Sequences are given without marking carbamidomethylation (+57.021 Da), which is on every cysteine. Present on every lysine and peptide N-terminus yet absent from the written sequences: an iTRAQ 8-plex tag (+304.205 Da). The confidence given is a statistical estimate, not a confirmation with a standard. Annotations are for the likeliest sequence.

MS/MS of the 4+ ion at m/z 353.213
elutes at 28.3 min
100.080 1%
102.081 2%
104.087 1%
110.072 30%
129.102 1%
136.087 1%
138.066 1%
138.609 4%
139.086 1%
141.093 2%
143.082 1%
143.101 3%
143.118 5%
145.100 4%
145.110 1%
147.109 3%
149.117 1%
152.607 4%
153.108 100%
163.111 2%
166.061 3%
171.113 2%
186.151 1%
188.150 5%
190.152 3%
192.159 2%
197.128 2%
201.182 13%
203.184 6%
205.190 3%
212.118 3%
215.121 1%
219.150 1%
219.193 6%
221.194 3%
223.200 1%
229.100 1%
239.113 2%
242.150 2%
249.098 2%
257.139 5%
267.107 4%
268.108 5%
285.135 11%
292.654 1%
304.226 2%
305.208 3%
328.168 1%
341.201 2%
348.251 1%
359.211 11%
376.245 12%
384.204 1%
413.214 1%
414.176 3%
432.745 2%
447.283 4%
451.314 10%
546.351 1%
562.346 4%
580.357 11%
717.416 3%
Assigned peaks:
y1 +K 451.314
y2 +E 580.357
y3 +H 717.416
y3++ 359.211
y4++ +F 432.745
b1 +A 376.245
b2 +A 447.283
b3 +V 546.351
y2-H2O 562.346
a1 348.251
FHE internal 414.176
immonium H 110.072
intact tag 305.208
Proposed peptide: AAVFHEK
Conf.: 99%
Modified residues: only the fixed ones; Theoretical neutral mass: 1408.8288 Da; Matched intensity: 29%; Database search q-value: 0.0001; Precursor neutral mass: 1408.823 Da; Residues the ladder does not order: none

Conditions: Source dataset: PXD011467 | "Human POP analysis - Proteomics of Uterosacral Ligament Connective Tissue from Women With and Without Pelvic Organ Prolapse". The sample derives from Homo sapiens. Recorded for this sample: material: uterosacral ligament connective tissue. The digest was prepared with trypsin. What were the spectra measured on? Q Exactive.